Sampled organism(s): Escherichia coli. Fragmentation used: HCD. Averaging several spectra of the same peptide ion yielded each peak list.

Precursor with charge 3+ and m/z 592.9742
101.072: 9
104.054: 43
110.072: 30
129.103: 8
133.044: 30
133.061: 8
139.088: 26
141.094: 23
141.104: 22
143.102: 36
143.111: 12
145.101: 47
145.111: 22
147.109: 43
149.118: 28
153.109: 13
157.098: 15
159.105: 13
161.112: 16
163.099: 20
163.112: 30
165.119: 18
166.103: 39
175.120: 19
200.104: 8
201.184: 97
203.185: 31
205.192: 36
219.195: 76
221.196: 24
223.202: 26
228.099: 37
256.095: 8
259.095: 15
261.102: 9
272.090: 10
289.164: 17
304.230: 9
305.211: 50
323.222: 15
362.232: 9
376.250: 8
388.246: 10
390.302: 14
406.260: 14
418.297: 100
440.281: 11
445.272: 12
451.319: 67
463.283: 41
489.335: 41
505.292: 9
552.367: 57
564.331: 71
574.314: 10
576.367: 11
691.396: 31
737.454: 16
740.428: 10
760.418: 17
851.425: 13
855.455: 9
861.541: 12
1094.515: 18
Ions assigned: y1 +K[iTRAQ8plex] 451.319, y2 +T 552.367, y4 +GM 740.428, y5 +D 855.455, b1 +[iTRAQ8plex]-I 418.297, b2 +A 489.335, b3 +S 576.367, b4 +D 691.396, b5 +C[Carbamidomethyl] 851.425, b8 +ADG 1094.515, a1 390.302, Imm-M 104.054, Imm-C(cam) 133.044, whole tag 305.211
Proposed peptide: [iTRAQ8plex]-IASDC[Carbamidomethyl]ADGMTK[iTRAQ8plex]
Est. probability: 0.99
Modified residues: an iTRAQ 8-plex tag on the N-terminus, carbamidomethylation on C5 and an iTRAQ 8-plex tag on K11 | Calculated mass: 1775.9007 Da | Intensity explained: 30% | Protein match: Dihydrolipoyl dehydrogenase (lpdA, P0A9P0)